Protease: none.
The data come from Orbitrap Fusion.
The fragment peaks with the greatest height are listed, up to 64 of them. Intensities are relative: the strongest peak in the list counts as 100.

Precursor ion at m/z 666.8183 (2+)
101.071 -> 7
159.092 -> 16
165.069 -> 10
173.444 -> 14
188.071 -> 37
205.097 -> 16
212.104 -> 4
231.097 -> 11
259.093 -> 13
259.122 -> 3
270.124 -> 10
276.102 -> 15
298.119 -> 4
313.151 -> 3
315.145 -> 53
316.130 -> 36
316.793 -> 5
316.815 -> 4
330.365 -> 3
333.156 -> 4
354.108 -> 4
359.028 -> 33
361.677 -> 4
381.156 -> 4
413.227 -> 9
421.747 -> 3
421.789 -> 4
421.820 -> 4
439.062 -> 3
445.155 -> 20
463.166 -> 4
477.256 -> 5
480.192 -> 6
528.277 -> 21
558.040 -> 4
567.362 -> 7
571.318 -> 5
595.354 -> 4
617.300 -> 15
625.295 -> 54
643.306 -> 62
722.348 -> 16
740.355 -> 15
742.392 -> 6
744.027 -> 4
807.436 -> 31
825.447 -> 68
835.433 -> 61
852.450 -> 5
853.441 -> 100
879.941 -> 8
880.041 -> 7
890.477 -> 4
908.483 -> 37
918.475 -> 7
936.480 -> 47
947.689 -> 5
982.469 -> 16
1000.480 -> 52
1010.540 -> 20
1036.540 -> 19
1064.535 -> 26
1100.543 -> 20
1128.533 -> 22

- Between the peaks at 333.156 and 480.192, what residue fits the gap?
  Spacing 147.036 -> methionine (M) with oxidation, residue mass 147.035.

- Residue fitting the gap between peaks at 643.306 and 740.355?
  Gap 97.049: proline (P), residue mass 97.053.

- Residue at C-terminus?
  Tryptophan, i.e. W.

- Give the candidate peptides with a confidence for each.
  EEIRDPLM(+15.99)QW - confident

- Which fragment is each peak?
  205.097 y(1)+, 333.156 y(2)+, 480.192 y(3)+, 259.093 b(2)+, 528.277 b(4)+, 643.306 b(5)+, 740.355 b(6)+, 853.441 b(7)+, 1000.480 b(8)+, 1128.533 b(9)+, 315.145 y(2)-H2O+, 316.130 y(2)-NH3+, 463.166 y(3)-NH3+, 1010.540 y(8)-CH4SO+, 625.295 b(5)-H2O+, 313.151 b(5)-H2O++, 722.348 b(6)-H2O+, 361.677 b(6)-H2O++, 835.433 b(7)-H2O+, 936.480 b(8)-CH4SO+, 982.469 b(8)-H2O+, 1064.535 b(9)-CH4SO+, 231.097 a(2)+, 825.447 a(7)+, 1100.543 a(9)+, 276.102 M(+15.99)Q internal, 101.071 immonium Q, 159.092 immonium W

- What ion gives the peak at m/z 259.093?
  At m/z 259.093: b(2)+, corresponding to the first 2 residues (EE), charge 1+.

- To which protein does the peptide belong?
  Biotin--protein ligase (HLCS, P50747), residues 393 to 402.